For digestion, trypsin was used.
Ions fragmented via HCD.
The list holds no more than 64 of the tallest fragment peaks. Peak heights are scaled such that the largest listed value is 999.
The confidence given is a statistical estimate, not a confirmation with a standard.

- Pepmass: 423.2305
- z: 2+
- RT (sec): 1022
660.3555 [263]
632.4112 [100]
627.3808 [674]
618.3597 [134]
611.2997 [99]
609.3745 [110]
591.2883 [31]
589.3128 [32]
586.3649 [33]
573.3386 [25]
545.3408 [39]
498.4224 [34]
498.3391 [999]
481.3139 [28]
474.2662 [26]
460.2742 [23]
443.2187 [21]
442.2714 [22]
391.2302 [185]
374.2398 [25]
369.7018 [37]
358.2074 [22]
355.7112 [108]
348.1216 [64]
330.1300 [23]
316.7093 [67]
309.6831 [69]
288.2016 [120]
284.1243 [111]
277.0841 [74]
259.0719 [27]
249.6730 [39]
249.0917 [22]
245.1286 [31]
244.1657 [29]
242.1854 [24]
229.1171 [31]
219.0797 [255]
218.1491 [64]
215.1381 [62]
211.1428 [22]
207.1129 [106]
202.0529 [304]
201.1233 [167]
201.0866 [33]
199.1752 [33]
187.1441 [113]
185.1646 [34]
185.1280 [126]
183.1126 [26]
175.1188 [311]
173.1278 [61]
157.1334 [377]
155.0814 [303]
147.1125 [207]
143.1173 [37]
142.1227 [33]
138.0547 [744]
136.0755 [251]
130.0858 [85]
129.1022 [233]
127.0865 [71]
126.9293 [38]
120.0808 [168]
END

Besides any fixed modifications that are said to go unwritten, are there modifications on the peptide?
Yes, specifically oxidation on M2.

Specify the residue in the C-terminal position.
Residue: arginine (R).

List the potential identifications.
AM(ox)EPLLR 0.90

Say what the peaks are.
b2-CH4SO	155.0814
y1	175.1188
b2	219.0797
y4²⁺	249.6730
b3-CH4SO	284.1243
y2	288.2016
b3	348.1216
precursor-CH4SO²⁺	391.2302
y4-NH3	481.3139
y4	498.3391
y5-H2O	609.3745
y5	627.3808

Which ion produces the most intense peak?
m/z: 498.3391 | Ion: y4 | Description: the last 4 residues (PLLR), charge 1+

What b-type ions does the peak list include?
b2 and b3.

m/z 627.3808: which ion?
What appears at m/z 627.3808 is y5, namely the last 5 residues (EPLLR), charge 1+.